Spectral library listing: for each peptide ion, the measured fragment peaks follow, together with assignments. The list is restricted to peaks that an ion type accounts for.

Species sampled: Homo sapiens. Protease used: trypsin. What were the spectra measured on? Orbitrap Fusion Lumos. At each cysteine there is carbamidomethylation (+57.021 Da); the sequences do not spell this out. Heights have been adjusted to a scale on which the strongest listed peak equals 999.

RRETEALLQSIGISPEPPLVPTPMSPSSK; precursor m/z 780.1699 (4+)
167.118 12 int PP-CO
171.113 81 int IG
183.149 28 int PL-CO
185.092 16 int SP
195.113 23 int PP
199.108 108 int PT
201.106 11 y4-NH3^2
209.092 13 int PE-H2O
211.144 43 int PL
216.134 10 y2-H2O
227.103 43 int PE
229.100 11 int PM
234.145 30 y2
298.122 13 int PMS-H2O
308.197 109 int PPL
310.213 23 int PLV
314.134 19 int SPE
316.133 41 int PMS
324.155 24 int PEP
367.181 129 y7^2
400.218 18 y4-H2O
407.265 119 int PPLV
417.705 16 y8^2
418.230 160 y4
452.252 11 b12^3
457.226 11 y9-H2O^2
466.232 75 y9^2
505.262 93 y5
514.233 22 int PTPMS
515.767 13 y10^2
518.958 10 b14^3
519.292 14 b14^3 M+1
549.307 20 b9^2
592.824 35 b10^2
626.672 26 b17^3
636.299 31 y6
649.366 27 b11^2
649.869 28 b11^2 M+1
659.026 40 b18^3
659.360 79 b18^3 M+1
669.362 181 y13^2
677.877 107 b12^2
733.356 399 y7
734.420 95 b13^2
768.930 85 b14-H2O^2
777.935 194 b14^2
826.463 15 b15^2
834.402 45 y8
881.976 25 b16-H2O^2
890.982 999 b16^2
913.447 55 y9-H2O
931.456 464 y9
939.511 62 b17^2
988.036 34 b18^2
1044.578 254 b19^2
1094.111 158 b20^2
1240.664 28 y12
1337.714 12 y13
1338.715 19 y26^2
How sure: firm

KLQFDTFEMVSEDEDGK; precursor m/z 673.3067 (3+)
102.055 53 imm E
104.053 166 imm M
120.081 212 imm F
129.102 126 y1-H2O
130.086 43 y1-NH3
147.113 122 y1
187.108 67 y2-NH3
189.088 92 int DT-CO
204.134 156 y2
217.082 89 int DT
319.161 137 y3
332.109 58 int SED
370.245 59 b3
448.204 106 y4
563.232 210 y5
692.273 205 y6
715.382 81 b6-H2O
733.388 219 b6
761.297 76 y7-H2O
779.306 999 y7
878.382 268 y8
880.456 180 b7
1140.537 298 b9
How sure: firm

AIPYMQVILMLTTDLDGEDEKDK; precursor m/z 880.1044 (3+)
129.102 219 y1-H2O
157.134 999 a2
185.129 238 b2
262.140 317 y2
359.176 359 int MQV
392.162 301 int PYM
519.278 292 y4
520.223 564 int PYMQ
619.290 651 int PYMQV
634.308 227 y5
732.375 671 int PYMQVI
820.369 518 y7
935.397 300 y8
1048.478 319 y9
1163.501 399 y10
1264.547 597 y11
1478.694 411 y13
How sure: firm

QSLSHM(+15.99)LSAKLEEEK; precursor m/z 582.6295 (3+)
110.071 151 imm H
129.102 423 y1-H2O
130.086 86 y1-NH3
147.113 149 y1
188.103 97 a2
258.144 270 y2-H2O
276.155 204 y2
341.652 253 b6-H2O^2
534.240 122 y4
576.627 999 precursor-H2O^3
647.325 270 y5
677.357 146 y12-CH4SO^2
709.354 265 y12^2
765.897 157 y13^2
809.410 198 y14^2
1046.572 112 y9
How sure: firm

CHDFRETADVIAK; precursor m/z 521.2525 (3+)
110.071 39 imm H
129.102 225 y1-H2O
130.086 164 y1-NH3
133.043 54 a1
147.113 229 y1
185.164 39 int VI-CO
200.139 48 y2-H2O
201.123 32 y2-NH3
213.160 41 int VI
218.150 324 y2
270.101 50 a2
298.097 211 b2
395.112 30 b3-H2O
413.125 102 b3
423.172 26 b6^2
430.304 59 y4
467.908 139 y12^3
515.251 97 precursor-H2O^3
515.581 177 precursor-NH3^3
557.722 135 b9-H2O^2
558.218 256 b9-NH3^2
566.728 999 b9^2
575.318 258 y10^2
607.755 43 b10-NH3^2
608.255 53 b10-NH3^2 M+1
616.261 272 b10^2
632.831 184 y11^2
701.359 46 y12^2
1115.431 45 b9-NH3
1132.449 192 b9
1214.497 29 b10-NH3
1231.527 98 b10
How sure: firm